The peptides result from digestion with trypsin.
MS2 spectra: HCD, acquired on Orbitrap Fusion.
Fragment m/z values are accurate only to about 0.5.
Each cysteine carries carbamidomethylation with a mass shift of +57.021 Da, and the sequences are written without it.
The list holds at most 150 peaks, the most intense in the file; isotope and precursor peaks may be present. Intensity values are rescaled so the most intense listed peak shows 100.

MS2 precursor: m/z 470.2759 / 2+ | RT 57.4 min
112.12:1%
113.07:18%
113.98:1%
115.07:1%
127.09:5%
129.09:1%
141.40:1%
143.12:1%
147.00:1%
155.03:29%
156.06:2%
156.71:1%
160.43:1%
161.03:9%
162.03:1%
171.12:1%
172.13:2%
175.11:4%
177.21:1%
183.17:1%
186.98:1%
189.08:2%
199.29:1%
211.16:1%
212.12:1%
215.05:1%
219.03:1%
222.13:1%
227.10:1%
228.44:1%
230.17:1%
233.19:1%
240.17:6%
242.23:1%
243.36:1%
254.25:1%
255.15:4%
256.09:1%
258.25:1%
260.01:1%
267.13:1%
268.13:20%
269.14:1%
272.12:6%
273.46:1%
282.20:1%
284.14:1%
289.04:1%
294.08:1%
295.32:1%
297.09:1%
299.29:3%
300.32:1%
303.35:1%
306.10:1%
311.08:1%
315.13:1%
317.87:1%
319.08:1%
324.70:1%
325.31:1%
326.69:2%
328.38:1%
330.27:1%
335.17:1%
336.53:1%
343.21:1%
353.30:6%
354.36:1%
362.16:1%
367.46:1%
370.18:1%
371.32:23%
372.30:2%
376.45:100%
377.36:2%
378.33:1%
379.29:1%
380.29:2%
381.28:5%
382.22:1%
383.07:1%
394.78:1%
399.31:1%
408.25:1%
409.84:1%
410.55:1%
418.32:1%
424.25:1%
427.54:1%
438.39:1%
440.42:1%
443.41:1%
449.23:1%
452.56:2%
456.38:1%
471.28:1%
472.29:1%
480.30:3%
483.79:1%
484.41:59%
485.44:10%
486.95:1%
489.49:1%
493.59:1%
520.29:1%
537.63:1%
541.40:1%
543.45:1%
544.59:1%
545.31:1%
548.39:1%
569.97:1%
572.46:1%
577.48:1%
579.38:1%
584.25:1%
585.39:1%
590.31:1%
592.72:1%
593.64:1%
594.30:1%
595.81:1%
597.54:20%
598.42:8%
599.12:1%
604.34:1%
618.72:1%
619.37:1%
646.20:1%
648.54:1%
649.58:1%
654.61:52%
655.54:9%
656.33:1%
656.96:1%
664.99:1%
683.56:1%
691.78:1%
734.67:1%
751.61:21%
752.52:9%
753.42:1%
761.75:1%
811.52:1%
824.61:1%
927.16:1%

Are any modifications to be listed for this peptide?
No reportable modification.

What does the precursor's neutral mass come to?
938.537 Da. Working: subtract the proton mass 1.00728 from the m/z, then multiply by 2.

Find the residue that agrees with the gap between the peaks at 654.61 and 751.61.
A gap of 97.00 fits proline (P), residue mass 97.05.

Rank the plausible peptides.
  GMPGIIVPR: 99%

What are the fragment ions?
a2: 161.03
y1: 175.11
b2: 189.08
y2-NH3: 255.15
b3-H2O: 268.13
y2: 272.12
y5++: 299.29
y3-H2O: 353.30
y3-H2O M+1: 354.36
y3: 371.32
y3 M+1: 372.30
y7++: 376.45
y4: 484.41
y4 M+1: 485.44
y5: 597.54
y5 M+1: 598.42
y6: 654.61
y6 M+1: 655.54
y7: 751.61
y7 M+1: 752.52

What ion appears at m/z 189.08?
m/z 189.08 = b2; the first 2 residues (GM), charge 1+.